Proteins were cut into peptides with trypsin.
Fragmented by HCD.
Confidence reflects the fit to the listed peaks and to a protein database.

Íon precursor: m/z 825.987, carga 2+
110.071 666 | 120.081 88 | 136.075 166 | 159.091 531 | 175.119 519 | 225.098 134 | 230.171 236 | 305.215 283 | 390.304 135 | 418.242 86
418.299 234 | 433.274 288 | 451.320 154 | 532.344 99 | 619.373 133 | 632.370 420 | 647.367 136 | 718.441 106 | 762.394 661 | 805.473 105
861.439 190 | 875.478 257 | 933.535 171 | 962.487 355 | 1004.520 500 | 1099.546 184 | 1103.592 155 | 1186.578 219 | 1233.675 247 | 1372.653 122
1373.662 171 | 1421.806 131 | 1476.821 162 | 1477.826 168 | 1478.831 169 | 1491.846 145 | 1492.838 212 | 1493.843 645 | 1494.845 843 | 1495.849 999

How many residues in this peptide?
It has 13 residues.

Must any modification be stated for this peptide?
Yes, the peptide bears a TMTpro tag on the N-terminus.

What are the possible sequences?
[TMTpro]-LSNVSLTGVSTIR, 0.98

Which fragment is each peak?
175.119	y1
305.215	whole tag
390.304	a1
418.299	b1
619.373	b3
632.370	y6
718.441	b4
805.473	b5
933.535	y9
1233.675	y12

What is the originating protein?
Serine/threonine-protein kinase D1 (PRKD1, Q15139), residues 204 to 216.

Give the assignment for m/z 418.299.
The peak at m/z 418.299 is assigned to b1, which represents the first residue (L), charge 1+.

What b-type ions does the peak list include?
b1, b3, b4 and b5.

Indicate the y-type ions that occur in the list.
y1, y6, y9 and y12.